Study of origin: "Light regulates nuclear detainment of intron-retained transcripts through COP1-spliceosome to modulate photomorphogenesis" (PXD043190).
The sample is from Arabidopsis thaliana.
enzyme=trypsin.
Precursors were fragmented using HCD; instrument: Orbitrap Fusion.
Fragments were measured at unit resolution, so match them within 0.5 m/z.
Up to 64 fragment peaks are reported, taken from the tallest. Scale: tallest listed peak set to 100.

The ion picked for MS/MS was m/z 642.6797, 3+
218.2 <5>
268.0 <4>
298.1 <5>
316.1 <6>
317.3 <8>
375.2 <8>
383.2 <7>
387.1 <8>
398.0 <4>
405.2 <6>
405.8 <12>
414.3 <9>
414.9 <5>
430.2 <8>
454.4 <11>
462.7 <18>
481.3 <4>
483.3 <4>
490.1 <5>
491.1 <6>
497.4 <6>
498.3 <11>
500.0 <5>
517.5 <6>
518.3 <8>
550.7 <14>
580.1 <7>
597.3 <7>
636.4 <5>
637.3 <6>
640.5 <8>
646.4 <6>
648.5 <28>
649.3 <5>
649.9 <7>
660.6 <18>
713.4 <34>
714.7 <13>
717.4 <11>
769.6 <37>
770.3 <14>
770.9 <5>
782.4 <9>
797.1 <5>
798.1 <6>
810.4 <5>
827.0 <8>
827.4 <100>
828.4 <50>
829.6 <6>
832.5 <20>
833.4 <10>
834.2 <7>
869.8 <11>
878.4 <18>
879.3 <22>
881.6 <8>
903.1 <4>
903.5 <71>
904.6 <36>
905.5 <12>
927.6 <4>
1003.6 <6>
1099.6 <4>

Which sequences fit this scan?
LRLNSENPVADAESIVAK [0.99]

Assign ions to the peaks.
y2	218.2
y3	317.3
b3	383.2
b7^2+	414.3
y4	430.2
b8^2+	462.7
b4	497.4
y5	517.5
y11^2+	550.7
y6	646.4
b6	713.4
y7	717.4
b7-NH3	810.4
b7	827.4
b7 iso1	828.4
y8	832.5
y8 iso1	833.4
y9	903.5
y9 iso1	904.6
y11	1099.6

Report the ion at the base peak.
m/z 827.4 is labelled b7, which refers to the first 7 residues (LRLNSEN), charge 1+.

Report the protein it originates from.
26S proteasome non-ATPase regulatory subunit 3 homolog A (RPN3A, Q9LNU4), residues 379 to 396; number of other genes with the same peptide: 2.